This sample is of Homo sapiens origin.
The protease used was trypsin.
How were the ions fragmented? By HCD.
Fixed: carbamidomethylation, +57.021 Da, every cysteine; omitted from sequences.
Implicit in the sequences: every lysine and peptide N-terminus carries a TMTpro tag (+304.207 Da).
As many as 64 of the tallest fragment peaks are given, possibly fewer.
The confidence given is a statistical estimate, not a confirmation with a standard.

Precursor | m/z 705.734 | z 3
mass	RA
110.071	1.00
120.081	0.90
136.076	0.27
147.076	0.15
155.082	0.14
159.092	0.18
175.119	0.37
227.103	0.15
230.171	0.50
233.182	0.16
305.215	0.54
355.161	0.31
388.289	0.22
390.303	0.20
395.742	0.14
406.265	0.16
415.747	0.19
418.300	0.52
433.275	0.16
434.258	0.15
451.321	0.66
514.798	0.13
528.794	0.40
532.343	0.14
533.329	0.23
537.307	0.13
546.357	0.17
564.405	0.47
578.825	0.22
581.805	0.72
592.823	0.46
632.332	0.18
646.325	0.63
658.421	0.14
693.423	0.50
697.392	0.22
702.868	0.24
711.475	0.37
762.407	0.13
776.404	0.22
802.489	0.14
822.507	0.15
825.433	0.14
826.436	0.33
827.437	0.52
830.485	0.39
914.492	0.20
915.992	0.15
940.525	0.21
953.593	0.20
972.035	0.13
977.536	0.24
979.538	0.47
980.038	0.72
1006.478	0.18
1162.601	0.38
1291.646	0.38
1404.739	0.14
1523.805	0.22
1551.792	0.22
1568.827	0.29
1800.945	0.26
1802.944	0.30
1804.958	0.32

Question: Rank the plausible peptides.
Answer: TLRDQEDEIFKL
Est. probability: 0.99

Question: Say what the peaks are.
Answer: imm F (120.081); intact tag (305.215); b4(2+) (395.742); b1 (406.265); y2 (564.405); b7(2+) (581.805); b8(2+) (646.325); b3-NH3 (658.421); b9(2+) (702.868); y3 (711.475); b10(2+) (776.404); int EIFK (822.507); y5 (953.593); b7 (1162.601); b8 (1291.646); b9 (1404.739); a10 (1523.805); b10 (1551.792)

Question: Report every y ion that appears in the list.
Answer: y2, y3 and y5.

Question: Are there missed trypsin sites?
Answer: Missed cleavages: 2; C-terminal to R3 and K11.

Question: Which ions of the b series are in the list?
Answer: b1, b4, b7, b8, b9 and b10.